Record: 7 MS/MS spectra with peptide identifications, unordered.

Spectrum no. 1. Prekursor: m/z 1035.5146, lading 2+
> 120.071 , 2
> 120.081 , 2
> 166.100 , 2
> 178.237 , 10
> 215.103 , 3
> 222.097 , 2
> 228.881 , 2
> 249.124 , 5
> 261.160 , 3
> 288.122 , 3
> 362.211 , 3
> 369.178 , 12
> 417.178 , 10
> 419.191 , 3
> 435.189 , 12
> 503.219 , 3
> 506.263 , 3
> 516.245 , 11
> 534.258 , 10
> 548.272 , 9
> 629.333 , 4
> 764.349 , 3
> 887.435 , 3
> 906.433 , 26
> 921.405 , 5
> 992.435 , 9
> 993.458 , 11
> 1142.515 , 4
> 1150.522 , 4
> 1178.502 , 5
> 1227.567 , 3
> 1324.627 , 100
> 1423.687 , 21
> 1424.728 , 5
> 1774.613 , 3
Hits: {"VDATFIVPAYSPEFEAWK": "highly likely"}
Fragment ions: 120.081 [imm(F)], 215.103 [b2], 249.124 [int TF], 261.160 [int FI], 369.178 [b4-H2O], 419.191 [int PAYS], 435.189 [int DATF], 506.263 [a5], 516.245 [b5-H2O], 534.258 [b5], 629.333 [b6-H2O], 906.433 [y7], 993.458 [y8], 1227.567 [y10], 1324.627 [y11], 1423.687 [y12]

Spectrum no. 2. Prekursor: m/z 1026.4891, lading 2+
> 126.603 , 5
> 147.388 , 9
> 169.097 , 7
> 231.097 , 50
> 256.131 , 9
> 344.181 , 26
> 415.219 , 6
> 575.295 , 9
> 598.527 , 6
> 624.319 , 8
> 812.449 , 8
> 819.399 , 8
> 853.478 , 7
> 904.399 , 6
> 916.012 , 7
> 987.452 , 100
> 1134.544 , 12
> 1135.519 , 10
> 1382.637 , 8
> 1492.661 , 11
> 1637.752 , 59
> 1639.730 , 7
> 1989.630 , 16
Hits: {"TEIAPASTFFPAEDYHQK": "highly likely"}
Fragment ions: 169.097 [int AP], 231.097 [b2], 256.131 [int PAS], 344.181 [b3], 415.219 [b4], 575.295 [y4], 987.452 [y8], 1382.637 [y11], 1637.752 [y14]

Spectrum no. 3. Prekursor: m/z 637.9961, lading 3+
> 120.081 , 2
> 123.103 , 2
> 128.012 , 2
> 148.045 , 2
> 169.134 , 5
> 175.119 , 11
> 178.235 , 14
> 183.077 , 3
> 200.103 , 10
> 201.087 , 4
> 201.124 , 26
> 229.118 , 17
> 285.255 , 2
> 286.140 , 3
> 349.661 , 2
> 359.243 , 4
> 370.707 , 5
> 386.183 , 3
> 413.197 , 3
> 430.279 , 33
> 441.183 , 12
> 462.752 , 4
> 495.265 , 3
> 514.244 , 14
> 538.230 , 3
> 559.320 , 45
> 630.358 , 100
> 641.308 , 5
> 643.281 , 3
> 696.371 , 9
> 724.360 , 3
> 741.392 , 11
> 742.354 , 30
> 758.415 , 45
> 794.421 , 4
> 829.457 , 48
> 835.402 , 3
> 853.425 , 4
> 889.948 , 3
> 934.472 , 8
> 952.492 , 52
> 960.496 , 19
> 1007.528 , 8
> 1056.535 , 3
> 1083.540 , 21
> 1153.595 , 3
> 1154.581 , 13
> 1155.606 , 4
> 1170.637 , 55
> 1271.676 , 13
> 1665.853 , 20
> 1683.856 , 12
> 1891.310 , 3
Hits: {"VEGAFHTPLMAQAEAALR": "almost certain"}
Fragment ions: 120.081 [imm(F)], 175.119 [y1], 183.077 [int AE-H2O], 200.103 [int AQ], 201.087 [int AE], 201.124 [a2], 229.118 [b2], 286.140 [b3], 359.243 [y3], 370.707 [y7-H2O++], 386.183 [int FHT], 413.197 [int GAFH], 430.279 [y4], 559.320 [y5], 630.358 [y6], 641.308 [b6], 696.371 [y13-NH3++], 741.392 [y7-NH3], 742.354 [b7], 758.415 [y7], 829.457 [y8], 934.472 [b9-H2O], 952.492 [b9], 960.496 [y9], 1056.535 [y10-NH3], 1083.540 [b10], 1153.595 [y11-NH3], 1154.581 [b11], 1170.637 [y11], 1271.676 [y12], 1665.853 [y16-H2O], 1683.856 [y16]

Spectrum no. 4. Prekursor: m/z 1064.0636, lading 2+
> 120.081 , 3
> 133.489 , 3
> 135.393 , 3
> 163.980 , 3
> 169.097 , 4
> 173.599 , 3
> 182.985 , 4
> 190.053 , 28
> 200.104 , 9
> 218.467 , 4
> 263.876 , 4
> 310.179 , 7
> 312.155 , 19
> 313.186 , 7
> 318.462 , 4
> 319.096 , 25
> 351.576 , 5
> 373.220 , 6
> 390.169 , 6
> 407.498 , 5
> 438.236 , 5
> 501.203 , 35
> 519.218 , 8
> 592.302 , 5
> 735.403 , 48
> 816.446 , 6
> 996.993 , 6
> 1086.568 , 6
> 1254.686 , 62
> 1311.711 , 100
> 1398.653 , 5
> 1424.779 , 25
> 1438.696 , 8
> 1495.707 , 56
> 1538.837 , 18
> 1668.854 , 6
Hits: {"AQLFENLGPATLTANNVPTR": "highly likely"}
Fragment ions: 120.081 [imm(F)], 169.097 [int PA], 200.104 [b2], 313.186 [b3], 373.220 [y3], 1254.686 [y12], 1311.711 [y13], 1424.779 [y14], 1538.837 [y15]

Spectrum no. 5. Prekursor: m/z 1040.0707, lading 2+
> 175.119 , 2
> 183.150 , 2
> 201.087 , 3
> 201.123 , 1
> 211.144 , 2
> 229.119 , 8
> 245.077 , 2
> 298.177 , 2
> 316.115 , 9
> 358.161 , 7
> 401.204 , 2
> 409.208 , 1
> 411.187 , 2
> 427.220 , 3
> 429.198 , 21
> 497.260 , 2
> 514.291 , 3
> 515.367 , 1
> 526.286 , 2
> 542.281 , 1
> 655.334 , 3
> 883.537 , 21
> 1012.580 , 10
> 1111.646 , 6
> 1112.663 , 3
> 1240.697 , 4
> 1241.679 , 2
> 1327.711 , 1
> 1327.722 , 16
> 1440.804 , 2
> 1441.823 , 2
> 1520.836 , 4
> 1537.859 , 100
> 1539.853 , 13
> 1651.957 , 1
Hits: {"LDEAIPLSEVEPAAEIVKR": "almost certain"}
Fragment ions: 175.119 [y1], 183.150 [int IP-CO], 201.087 [int EA], 201.123 [a2], 211.144 [int IP], 229.119 [b2], 245.077 [int DE], 298.177 [int PLS], 316.115 [int DEA], 358.161 [b3], 401.204 [a4], 411.187 [b4-H2O], 427.220 [int PLSE], 429.198 [b4], 514.291 [a5], 515.367 [y4], 526.286 [int PLSEV], 542.281 [b5], 655.334 [int PLSEVE], 883.537 [y8], 1012.580 [y9], 1111.646 [y10], 1240.697 [y11], 1327.722 [y12], 1440.804 [y13], 1520.836 [y14-NH3], 1537.859 [y14]

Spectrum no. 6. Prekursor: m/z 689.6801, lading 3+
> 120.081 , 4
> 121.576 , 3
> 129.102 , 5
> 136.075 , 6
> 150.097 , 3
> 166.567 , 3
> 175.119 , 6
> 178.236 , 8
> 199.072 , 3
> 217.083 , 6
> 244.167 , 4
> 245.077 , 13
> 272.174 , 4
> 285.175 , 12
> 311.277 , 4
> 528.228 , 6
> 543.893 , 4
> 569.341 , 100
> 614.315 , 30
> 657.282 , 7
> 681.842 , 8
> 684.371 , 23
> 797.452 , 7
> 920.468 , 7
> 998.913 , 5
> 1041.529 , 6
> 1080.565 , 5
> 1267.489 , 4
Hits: {"DEQKIPVDTDEIDPSLPR": "highly likely"}
Fragment ions: 175.119 [y1], 217.083 [a2], 245.077 [b2], 272.174 [y2], 285.175 [y5++], 528.228 [int PVDTD], 569.341 [y5], 614.315 [b5], 684.371 [y6], 797.452 [y7], 1041.529 [y9]

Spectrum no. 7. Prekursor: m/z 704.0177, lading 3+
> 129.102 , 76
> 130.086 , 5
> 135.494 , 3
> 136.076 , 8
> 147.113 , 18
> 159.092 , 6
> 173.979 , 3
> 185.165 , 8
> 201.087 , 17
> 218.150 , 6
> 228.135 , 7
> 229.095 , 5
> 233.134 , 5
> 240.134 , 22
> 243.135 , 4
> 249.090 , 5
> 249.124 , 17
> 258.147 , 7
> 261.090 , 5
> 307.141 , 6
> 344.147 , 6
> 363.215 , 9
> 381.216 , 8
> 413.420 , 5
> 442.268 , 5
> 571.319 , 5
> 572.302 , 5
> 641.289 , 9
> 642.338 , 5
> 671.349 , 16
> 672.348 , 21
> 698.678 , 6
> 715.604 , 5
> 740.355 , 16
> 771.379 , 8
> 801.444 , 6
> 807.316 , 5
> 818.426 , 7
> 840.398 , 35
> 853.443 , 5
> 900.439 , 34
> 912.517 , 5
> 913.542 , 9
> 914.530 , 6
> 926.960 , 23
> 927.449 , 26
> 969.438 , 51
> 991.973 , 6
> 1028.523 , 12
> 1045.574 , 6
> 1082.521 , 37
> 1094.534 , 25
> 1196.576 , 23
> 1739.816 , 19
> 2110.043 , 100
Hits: {"KELAAEEEKLEAQMEYAK": "almost certain"}
Fragment ions: 129.102 [y1-H2O], 130.086 [y1-NH3], 136.076 [imm(Y)], 147.113 [y1], 201.087 [int AE], 218.150 [y2], 240.134 [b2-H2O], 243.135 [int EL], 258.147 [b2], 261.090 [int ME], 381.216 [y3], 442.268 [b4], 571.319 [b10++], 641.289 [y5], 642.338 [b6], 671.349 [b12++], 771.379 [b7], 840.398 [y7], 900.439 [b8], 926.960 [y16++], 969.438 [y8], 1028.523 [b9], 1082.521 [y9], 1739.816 [y15], 2110.043 [precursor]

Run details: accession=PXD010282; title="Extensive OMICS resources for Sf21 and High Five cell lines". Species listed for the study: Spodoptera frugiperda and Trichoplusia ni. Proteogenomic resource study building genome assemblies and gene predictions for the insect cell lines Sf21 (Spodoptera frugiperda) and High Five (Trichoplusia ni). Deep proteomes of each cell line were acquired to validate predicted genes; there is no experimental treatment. The protease used was trypsin. Where isotope peaks gave a fragment's charge, it was converted to its singly charged m/z.